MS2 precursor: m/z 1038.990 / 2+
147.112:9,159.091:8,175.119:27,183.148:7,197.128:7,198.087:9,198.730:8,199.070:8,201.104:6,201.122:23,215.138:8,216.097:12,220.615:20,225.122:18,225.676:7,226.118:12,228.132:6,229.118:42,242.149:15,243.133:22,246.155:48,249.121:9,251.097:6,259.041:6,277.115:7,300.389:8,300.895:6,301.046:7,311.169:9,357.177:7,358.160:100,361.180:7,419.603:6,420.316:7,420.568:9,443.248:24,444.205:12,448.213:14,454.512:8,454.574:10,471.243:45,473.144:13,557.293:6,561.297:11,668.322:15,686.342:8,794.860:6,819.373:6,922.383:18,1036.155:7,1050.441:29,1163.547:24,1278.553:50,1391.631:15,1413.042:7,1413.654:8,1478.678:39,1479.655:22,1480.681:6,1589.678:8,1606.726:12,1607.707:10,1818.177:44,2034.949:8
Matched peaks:
y1 175.119
y2 246.155
y3 361.180
y4 448.213
y5 561.297
y7 819.373
y8 922.383
y9 1050.441
y10 1163.547
y11 1278.553
y12 1391.631
y13 1478.678
y14 1606.726
b2 243.133
b3 358.160
b4 471.243
b6 686.342
y14-H2O(2+) 794.860
b2-H2O 225.122
b6-H2O 668.322
a2 215.138
a4 443.248
int(QS-H2O) 198.087
int(SL) 201.122
int(QS) 216.097
int(LD) 229.118
int(IQ) 242.149
int(DIQ) 357.177
int(DIQS) 444.205
ID: [Acetyl]-SLDIQSLDIQCEELSDAR [99%]
Mods: acetylation on the N-terminus
Molecular formula: C85H141N23O35S
Monoisotopic mass: 2075.9681 Da
Explained intensity: 67%
Backbone bonds with an ion: 15 of 17
From protein: Ribonuclease inhibitor (RNH1, P13489)

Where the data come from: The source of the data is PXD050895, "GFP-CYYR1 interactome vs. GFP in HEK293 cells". Species of origin: Homo sapiens. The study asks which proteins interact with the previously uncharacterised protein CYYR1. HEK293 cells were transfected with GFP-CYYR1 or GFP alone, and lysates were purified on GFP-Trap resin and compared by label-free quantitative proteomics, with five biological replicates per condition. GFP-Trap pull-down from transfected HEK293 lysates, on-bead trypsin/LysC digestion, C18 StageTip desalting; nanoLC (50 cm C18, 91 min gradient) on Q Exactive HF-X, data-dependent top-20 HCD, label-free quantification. Conditions of this sample: strain: HEK293; material: cell lysate; extract: GFP-Trap affinity pull-down. Proteolytic enzyme: trypsin. Instrument: Q Exactive HF-X, HCD.